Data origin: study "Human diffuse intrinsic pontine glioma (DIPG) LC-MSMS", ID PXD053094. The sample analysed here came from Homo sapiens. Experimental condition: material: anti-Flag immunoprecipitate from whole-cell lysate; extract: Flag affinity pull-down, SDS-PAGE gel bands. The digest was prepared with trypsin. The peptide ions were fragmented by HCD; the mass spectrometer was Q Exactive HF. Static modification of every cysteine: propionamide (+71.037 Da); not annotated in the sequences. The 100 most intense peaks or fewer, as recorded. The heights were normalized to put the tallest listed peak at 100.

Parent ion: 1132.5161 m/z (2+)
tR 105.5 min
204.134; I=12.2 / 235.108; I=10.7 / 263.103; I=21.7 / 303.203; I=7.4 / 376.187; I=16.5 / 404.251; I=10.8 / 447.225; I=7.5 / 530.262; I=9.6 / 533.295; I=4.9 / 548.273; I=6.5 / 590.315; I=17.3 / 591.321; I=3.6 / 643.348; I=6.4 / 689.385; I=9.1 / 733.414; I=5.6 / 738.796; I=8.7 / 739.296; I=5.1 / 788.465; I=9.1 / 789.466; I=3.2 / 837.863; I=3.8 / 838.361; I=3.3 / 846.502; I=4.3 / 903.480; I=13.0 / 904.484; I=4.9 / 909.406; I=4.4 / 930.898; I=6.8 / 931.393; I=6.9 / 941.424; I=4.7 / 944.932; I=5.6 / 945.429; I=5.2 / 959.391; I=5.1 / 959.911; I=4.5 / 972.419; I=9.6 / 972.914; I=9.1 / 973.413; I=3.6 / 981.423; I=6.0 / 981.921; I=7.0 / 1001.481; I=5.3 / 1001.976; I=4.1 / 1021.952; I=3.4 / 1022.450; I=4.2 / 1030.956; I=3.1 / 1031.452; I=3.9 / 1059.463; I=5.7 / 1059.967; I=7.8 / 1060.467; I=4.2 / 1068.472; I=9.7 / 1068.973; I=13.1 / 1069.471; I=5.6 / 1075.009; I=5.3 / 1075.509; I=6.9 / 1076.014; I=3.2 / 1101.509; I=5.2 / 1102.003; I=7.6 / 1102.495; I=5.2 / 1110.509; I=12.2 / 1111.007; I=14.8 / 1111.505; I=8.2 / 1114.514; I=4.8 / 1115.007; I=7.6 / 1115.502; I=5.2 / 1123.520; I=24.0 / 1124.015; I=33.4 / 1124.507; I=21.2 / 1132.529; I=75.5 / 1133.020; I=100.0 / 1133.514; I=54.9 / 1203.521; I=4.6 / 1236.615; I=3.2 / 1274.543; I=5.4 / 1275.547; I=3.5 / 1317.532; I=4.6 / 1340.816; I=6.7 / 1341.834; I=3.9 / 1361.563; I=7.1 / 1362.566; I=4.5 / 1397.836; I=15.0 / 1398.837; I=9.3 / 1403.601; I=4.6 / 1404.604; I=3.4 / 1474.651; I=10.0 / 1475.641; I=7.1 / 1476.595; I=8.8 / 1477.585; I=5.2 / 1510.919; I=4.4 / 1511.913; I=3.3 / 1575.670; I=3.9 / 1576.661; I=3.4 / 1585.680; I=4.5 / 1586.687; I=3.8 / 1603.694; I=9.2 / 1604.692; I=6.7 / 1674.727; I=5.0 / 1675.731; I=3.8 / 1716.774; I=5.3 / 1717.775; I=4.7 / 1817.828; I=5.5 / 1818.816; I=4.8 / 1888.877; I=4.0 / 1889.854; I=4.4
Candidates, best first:
1) DFIATLEAEAFDDVVGETVGK with a calcium ion in place of two protons (+37.947 Da); the site is not settled 0.90
Protein match: Microtubule-associated protein 4 (MAP4, P27816)
Protein positions: 24-44
Peak assignments: 204.134 = y2; 235.108 = a2; 263.103 = b2; 303.203 = y3; 376.187 = b3; 404.251 = y4; 447.225 = b4; 530.262 = b5-H2O; 533.295 = y5; 548.273 = b5; 590.315 = y6; 591.321 = y6 isotope; 643.348 = b6-H2O; 689.385 = y7; 788.465 = y8; 789.466 = y8 isotope; 903.480 = y9; 904.484 = y9 isotope; 909.406 = y17++; 944.932 = y18++; 945.429 = y18++ isotope; 1001.481 = y19++; 1001.976 = y19++ isotope; 1075.009 = y20++; 1075.509 = y20++ isotope; 1076.014 = y20++ 2nd isotope; 1123.520 = prec-H2O++; 1124.015 = prec-H2O++ isotope; 1124.507 = prec-H2O++ 2nd isotope; 1132.529 = prec++; 1236.615 = y12; 1361.563 = b12; 1362.566 = b12 isotope; 1403.601 = y13; 1404.604 = y13 isotope; 1474.651 = y14; 1476.595 = b13; 1575.670 = b14; 1576.661 = b14 isotope; 1585.680 = y15-H2O; 1586.687 = y15-H2O isotope; 1603.694 = y15; 1604.692 = y15 isotope; 1674.727 = b15; 1675.731 = b15 isotope; 1716.774 = y16; 1717.775 = y16 isotope; 1817.828 = y17; 1888.877 = y18